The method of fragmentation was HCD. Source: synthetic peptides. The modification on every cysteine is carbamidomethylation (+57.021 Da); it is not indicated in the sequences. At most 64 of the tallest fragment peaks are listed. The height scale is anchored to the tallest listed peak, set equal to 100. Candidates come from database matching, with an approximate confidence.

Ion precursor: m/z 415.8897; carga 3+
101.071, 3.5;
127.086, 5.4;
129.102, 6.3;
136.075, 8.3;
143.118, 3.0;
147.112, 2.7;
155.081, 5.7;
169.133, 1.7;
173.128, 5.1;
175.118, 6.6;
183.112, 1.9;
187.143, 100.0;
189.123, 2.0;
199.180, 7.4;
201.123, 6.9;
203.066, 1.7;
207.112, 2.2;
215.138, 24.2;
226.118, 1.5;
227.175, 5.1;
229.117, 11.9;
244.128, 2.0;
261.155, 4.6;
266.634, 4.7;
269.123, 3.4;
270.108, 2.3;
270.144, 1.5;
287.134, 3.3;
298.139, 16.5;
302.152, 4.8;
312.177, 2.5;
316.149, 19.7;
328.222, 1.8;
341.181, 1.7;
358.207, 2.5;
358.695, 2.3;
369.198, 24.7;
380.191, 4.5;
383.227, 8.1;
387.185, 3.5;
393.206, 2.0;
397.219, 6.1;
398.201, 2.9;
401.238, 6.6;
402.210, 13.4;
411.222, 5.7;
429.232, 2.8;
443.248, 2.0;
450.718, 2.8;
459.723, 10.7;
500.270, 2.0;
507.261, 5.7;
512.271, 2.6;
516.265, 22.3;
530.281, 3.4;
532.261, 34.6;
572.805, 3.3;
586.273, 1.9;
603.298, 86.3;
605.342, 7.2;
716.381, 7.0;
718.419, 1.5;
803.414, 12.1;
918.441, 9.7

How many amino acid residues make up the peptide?
The peptide is 11 residues long.

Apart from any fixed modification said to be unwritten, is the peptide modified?
No, none.

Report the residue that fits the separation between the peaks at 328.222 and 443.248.
Observed difference: 115.026. Matching residue: aspartate (D). Residue mass: 115.027.

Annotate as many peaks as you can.
175.118 y1; 312.177 y2; 369.198 y3; 532.261 y4; 266.634 y4^2+; 603.298 y5; 302.152 y5^2+; 716.381 y6; 358.695 y6^2+; 803.414 y7; 402.210 y7^2+; 918.441 y8; 459.723 y8^2+; 516.265 y9^2+; 572.805 y10^2+; 215.138 b2; 328.222 b3; 443.248 b4; 530.281 b5; 586.273 y5-17; 393.206 y7-18^2+; 450.718 y8-18^2+; 507.261 y9-18^2+; 512.271 b5-18; 187.143 a2; 173.128 int SI-28; 183.112 int SI-18; 199.180 int LL-28; 201.123 int SI; 203.066 int DS; 227.175 int LL; 229.117 int LD; 298.139 int LDS-18; 316.149 int LDS; 387.185 int DSIA; 429.232 int LLDS; 136.075 imm Y

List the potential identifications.
TLLDSIAYGHR (99%)

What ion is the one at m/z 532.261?
At m/z 532.261: y4, corresponding to the last 4 residues (YGHR), charge 1+.

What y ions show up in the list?
y1, y2, y3, y4, y5, y6, y7, y8, y9 and y10.

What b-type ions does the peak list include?
b2, b3, b4 and b5.